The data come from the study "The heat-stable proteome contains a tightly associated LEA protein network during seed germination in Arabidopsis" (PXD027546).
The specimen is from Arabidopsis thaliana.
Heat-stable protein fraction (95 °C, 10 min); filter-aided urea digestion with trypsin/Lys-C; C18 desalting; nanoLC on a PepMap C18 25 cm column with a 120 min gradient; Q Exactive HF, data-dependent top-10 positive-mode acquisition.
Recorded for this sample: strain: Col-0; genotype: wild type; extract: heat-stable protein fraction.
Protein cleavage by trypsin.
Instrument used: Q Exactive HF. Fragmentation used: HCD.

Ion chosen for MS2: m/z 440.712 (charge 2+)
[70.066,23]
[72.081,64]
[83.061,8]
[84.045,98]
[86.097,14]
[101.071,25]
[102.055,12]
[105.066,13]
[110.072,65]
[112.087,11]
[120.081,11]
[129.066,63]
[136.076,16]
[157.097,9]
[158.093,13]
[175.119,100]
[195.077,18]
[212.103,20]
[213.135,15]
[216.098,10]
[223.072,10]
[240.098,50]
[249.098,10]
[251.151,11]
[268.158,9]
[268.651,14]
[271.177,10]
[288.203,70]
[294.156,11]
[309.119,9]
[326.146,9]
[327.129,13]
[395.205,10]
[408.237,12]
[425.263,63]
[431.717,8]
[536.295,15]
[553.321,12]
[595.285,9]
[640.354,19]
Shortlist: {"VGEAEYGR": "95%"}
Monoisotopic mass: 879.4086 Da
Backbone bonds with an ion: 4 of 7
Neutral mass: 879.409 Da
Order taken from the database: V1-G2, A4-E5, Y6-G7
Fragment matches:
ion	m/z
y1	175.12
y3	395.21
y5	595.29
b2	157.10
y1-NH3	158.09
Imm-V	72.08
Imm-E-H2O	84.05
Imm-E	102.06
Imm-R-NH3	112.09
Imm-Y	136.08